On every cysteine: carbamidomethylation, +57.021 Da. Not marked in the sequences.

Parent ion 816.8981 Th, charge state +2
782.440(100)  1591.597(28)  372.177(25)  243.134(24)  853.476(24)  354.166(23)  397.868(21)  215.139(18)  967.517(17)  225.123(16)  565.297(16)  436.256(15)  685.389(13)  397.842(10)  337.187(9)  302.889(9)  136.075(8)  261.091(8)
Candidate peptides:
1. ELEMYNAPPAAVEAK, 90%
Elemental formula: C72H113N17O24S | Mass error: -3.0 ppm | Bonds covered: 6 of 14 | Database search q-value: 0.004 | Protein: Prostatic steroid-binding protein C1 (Psbpc1, P02782) | Location: 48-62 | Organism: Rattus norvegicus | Neutral mass: 1631.782 Da | Stretches of unproven order: E1-L2, M4-Y5, P9-K15
Peak annotations: y7 685.389 | y8 782.440 | y9 853.476 | y10 967.517 | b2 243.134 | b3 372.177 | b2-H2O 225.123 | b3-H2O 354.166 | a2 215.139 | int. EM 261.091 | int. APPA 337.187 | int. PPAAV 436.256 | int. PPAAVE 565.297 | imm(Y) 136.075

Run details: Taxon: Rattus norvegicus. The sample: method: nanoLC-MS/MS, data-dependent acquisition, label-free. Proteins were subjected to digestion with trypsin.